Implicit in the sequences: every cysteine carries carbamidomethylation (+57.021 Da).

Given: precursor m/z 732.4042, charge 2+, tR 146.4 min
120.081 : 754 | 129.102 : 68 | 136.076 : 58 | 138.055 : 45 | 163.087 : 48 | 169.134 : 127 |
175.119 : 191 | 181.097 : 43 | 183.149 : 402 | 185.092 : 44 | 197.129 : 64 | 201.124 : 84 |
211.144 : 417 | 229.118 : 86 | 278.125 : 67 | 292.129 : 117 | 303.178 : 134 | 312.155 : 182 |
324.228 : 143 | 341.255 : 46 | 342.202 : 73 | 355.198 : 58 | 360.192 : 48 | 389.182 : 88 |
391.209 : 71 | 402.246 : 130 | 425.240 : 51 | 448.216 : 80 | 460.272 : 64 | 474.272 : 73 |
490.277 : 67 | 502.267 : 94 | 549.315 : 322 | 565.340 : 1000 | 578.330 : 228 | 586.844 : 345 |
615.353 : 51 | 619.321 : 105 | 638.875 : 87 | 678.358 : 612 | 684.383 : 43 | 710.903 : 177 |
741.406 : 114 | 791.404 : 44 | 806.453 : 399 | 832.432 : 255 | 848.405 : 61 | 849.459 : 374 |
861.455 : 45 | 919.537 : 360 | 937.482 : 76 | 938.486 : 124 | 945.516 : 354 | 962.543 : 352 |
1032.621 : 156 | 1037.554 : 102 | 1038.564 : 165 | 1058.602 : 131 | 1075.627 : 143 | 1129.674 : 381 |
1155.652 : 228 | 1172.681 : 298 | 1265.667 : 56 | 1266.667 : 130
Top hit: SGFPLLK(+43.01)EFVQR
Certainty: very likely
Modified residues: carbamylation on K7
Formula: C68H106N18O18
Source protein: Collagen alpha-3(VI) chain (COL6A3, P12111)
Protein positions: 1042-1053
Organism: Homo sapiens
Precursor neutral mass: 1462.794 Da
Fragment assignments:
120.081 imm(F)
678.358 y5
211.144 int PL
183.149 int PL-CO
849.459 y6
945.516 y7-NH3
962.543 y7
586.844 y9++
549.315 y4
1172.681 y9
832.432 y6-NH3
1155.652 y9-NH3
578.330 y9-NH3++
175.119 y1
1075.627 y8
324.228 int PLL
303.178 y2
1058.602 y8-NH3
402.246 y3
292.129 b3
502.267 b5
389.182 b4
474.272 a5
615.353 b6

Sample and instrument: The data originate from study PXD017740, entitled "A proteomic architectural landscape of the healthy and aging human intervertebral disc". The sample material stems from Homo sapiens. The sample: material: intervertebral disc; extract: 4M guanidine hydrochloride extract, tryptic peptides; fraction: high pH reversed-phase fraction 2. Digestion: trypsin. Mass spectrometer: Orbitrap Fusion Lumos. Fragmentation method: HCD.